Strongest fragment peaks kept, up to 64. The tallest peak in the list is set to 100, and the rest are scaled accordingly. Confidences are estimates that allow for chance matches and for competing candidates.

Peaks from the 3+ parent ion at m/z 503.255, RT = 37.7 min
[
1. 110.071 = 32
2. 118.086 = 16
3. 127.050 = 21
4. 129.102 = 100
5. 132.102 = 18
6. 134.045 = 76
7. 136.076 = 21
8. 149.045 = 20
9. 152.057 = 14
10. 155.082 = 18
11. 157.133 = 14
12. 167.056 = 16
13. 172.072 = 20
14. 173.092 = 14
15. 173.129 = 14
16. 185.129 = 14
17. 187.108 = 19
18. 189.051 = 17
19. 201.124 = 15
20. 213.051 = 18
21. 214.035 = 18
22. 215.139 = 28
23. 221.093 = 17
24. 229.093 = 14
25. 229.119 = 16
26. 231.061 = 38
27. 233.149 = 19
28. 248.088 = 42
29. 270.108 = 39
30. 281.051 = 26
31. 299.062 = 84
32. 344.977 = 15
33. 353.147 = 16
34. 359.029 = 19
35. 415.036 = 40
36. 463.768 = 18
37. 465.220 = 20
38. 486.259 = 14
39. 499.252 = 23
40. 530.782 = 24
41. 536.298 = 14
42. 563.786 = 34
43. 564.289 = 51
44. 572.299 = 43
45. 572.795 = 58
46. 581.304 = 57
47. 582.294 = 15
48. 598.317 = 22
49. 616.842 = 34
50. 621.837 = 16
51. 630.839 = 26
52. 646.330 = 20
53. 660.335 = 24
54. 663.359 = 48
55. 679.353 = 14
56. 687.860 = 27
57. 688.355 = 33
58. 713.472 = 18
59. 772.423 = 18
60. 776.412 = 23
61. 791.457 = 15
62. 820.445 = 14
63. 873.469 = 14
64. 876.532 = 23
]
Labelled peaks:
| m/z | ion |
|---|---|
| 134.045 | y1 |
| 248.088 | y2 |
| 172.072 | b2 |
| 229.093 | b3 |
| 465.220 | b5 |
| 564.289 | b6 |
| 663.359 | b7 |
| 791.457 | b8 |
| 530.782 | b11++ |
| 581.304 | b12++ |
| 630.839 | b13++ |
| 687.860 | b14++ |
| 231.061 | y2-NH3 |
| 582.294 | y11-NH3++ |
| 660.335 | y13-NH3++ |
| 646.330 | b7-NH3 |
| 572.299 | b12-H2O++ |
| 572.795 | b12-NH3++ |
| 621.837 | b13-H2O++ |
| 679.353 | b14-NH3++ |
| 536.298 | a6 |
| 155.082 | PG internal |
| 173.129 | TV-CO internal |
| 201.124 | TV internal |
| 270.108 | PGD internal |
| 110.071 | Imm-H |
Rank 1: GNGVHVVKPGDTVND
Match probability: 99%
Monoisotopic mass: 1506.7427 Da
Measured neutral mass: 1506.743 Da

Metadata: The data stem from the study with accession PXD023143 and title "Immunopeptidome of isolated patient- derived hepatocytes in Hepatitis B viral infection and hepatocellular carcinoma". Source species: Homo sapiens. Sample conditions: extract: HLA-I bound peptides (immunoprecipitation). Digestion enzyme: none used. Fragment spectra were generated by HCD and measured on Orbitrap Fusion Lumos.